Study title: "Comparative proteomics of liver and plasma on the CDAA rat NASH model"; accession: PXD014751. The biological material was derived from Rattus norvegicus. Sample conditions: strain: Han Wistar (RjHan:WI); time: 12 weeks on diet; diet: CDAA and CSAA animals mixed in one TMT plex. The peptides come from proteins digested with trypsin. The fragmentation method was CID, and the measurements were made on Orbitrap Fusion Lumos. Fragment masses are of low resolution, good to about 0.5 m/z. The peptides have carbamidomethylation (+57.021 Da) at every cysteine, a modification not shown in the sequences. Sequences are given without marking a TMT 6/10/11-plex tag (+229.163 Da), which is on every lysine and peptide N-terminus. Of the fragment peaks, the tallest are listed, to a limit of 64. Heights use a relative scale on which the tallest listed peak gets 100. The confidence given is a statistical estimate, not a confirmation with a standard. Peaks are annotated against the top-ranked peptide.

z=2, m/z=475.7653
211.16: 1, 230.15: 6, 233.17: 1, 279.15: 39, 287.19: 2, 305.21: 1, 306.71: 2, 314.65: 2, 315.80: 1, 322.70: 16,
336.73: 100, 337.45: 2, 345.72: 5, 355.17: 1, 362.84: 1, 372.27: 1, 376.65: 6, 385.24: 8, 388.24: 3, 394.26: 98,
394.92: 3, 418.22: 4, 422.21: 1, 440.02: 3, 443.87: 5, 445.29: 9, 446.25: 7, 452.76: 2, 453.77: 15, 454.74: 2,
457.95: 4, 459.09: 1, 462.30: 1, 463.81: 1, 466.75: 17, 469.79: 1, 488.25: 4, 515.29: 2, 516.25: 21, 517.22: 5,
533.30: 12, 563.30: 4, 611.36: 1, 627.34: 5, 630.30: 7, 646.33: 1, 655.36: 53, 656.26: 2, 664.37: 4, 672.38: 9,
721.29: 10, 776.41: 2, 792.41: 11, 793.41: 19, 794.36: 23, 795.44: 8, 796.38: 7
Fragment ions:
y2	279.15
y5	563.30
y6	664.37
b1	287.19
b2	388.24
b3	445.29
b4	516.25
b5	672.38
b5 2+	336.73
y3-NH3	418.22
b5-NH3	655.36
prec-H2O 2+	466.75
b4 13C	517.22
b5-NH3 13C	656.26
Candidate peptides:
* GTGARPY (confidence 99%)
Calculated monoisotopic mass: 949.5184 Da; Error: -2.5 ppm; Matched intensity: 47%; Protein's organism: Rattus norvegicus; Observed mass: 949.516 Da; Specificity: one end was not made by the enzyme